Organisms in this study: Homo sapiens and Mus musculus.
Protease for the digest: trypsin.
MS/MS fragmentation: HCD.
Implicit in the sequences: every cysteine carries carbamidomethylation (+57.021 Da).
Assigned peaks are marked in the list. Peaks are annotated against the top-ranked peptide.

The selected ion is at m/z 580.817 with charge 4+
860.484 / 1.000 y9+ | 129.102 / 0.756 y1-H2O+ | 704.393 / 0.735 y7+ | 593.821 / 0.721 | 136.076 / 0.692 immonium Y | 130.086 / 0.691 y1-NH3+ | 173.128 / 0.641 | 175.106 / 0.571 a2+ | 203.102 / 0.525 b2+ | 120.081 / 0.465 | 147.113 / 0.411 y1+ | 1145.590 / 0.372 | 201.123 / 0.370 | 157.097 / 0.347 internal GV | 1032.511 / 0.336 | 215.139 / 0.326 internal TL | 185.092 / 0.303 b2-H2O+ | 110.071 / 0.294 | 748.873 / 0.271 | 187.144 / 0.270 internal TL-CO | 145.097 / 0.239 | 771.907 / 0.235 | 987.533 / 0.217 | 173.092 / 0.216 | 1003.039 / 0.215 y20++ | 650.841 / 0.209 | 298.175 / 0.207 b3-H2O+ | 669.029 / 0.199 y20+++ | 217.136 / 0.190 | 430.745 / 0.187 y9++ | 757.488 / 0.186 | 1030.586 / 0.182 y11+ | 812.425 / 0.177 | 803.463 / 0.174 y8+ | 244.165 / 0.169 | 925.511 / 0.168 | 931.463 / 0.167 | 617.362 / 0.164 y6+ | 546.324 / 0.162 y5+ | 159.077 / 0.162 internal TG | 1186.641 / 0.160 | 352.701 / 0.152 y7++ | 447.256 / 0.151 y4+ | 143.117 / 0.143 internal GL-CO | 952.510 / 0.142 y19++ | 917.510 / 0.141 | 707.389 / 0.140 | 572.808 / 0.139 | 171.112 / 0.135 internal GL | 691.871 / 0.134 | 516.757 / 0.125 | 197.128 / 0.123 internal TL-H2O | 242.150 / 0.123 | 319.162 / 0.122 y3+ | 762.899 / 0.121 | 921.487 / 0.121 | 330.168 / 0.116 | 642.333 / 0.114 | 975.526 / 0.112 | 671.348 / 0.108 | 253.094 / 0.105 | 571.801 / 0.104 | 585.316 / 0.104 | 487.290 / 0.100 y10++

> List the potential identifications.
TTLTGLRPGTEYGIGVSAVKGDK (secure)

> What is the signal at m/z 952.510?
That peak, m/z 952.510, is y19++: the last 19 residues (GLRPGTEYGIGVSAVKGDK), charge 2+.

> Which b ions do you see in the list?
b2.

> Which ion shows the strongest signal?
Assignment for m/z 860.484: y9+, i.e. the last 9 residues (GVSAVKGDK), charge 1+.